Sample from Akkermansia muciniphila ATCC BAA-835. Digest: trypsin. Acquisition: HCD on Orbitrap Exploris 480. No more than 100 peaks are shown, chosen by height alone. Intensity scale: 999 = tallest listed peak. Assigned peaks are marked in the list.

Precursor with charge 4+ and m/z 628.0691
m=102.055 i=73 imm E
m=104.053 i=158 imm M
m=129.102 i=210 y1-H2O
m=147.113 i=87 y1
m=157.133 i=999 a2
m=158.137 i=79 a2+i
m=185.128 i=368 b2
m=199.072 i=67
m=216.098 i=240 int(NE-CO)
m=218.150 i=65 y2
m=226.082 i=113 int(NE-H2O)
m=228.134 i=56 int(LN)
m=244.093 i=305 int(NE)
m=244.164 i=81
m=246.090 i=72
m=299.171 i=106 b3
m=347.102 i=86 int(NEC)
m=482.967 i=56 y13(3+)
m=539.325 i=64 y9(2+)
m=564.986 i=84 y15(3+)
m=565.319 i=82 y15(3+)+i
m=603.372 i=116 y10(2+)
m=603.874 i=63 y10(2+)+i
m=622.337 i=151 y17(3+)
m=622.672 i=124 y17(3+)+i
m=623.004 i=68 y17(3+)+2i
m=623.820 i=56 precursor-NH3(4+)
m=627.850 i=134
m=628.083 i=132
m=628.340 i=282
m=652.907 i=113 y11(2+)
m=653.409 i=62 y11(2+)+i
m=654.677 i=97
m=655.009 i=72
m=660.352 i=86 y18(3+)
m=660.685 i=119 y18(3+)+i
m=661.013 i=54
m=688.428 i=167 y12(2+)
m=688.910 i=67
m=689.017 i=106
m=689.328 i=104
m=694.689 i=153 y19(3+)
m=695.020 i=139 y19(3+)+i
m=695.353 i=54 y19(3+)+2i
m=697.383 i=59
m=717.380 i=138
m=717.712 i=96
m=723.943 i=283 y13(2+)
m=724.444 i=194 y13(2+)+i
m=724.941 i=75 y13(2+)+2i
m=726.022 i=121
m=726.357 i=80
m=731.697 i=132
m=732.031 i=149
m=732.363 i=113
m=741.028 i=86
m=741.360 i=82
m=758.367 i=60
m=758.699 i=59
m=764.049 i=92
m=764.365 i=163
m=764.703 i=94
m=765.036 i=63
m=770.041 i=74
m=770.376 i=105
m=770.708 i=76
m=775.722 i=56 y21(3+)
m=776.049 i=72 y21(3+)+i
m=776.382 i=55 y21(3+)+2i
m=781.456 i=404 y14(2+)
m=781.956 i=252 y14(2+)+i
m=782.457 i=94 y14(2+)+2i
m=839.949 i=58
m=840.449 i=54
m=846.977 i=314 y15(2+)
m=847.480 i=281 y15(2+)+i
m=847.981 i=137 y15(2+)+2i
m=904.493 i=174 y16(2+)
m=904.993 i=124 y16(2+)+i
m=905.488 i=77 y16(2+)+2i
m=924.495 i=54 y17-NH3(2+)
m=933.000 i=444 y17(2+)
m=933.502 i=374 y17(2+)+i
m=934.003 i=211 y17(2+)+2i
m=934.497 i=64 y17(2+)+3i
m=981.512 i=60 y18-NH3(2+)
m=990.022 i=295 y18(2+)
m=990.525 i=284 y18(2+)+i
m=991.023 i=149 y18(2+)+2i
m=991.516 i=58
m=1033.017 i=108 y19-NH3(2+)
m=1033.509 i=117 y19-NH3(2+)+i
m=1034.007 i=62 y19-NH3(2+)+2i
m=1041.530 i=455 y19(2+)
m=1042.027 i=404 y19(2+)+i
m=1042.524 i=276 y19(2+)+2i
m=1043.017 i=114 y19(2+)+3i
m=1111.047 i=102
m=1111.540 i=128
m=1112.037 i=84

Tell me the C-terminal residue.
Lysine (K).

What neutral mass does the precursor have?
2508.247 Da, calculated as (m/z − 1.00728) × 4.

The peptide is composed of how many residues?
23 residues long.

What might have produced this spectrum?
ALNECNGDMDAAVKYLREKGIAK (confidence 0.99)

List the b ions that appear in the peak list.
b2 and b3.

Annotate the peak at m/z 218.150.
m/z 218.150, ion y2, the last 2 residues (AK), charge 1+.